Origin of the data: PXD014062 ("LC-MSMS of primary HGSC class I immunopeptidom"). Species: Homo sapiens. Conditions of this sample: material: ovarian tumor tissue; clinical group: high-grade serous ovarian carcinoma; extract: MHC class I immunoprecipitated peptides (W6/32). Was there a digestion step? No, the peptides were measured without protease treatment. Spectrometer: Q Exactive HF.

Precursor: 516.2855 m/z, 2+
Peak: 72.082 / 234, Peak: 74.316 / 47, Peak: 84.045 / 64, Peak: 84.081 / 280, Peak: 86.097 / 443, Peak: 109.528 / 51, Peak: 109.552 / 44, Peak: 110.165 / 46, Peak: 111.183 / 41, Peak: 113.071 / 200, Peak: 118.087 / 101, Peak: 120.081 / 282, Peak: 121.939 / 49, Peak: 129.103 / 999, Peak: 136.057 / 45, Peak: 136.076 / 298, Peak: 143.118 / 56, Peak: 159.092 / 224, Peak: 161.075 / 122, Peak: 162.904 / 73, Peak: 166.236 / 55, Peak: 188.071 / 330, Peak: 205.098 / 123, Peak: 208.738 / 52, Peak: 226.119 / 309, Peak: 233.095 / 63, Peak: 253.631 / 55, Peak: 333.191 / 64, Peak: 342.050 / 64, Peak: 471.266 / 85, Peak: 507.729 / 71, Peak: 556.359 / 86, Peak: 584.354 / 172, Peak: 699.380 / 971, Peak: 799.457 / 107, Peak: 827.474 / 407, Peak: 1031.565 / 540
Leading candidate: GRSGLLDKW (very high, 99%)
Formula: C46H74N14O13
Monoisotopic mass: 1030.5560 Da
Explained intensity: 47%
Backbone bonds with an ion: 4 of 8
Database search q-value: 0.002
Stretches of unproven order: G1-L5
Matched peaks:
  84.08 imm K-NH3
  86.10 imm L/I
  159.09 imm W
  205.10 y1
  333.19 y2
  471.27 b5
  556.36 a6
  584.35 b6
  699.38 b7
  827.47 b8
  1031.57 precursor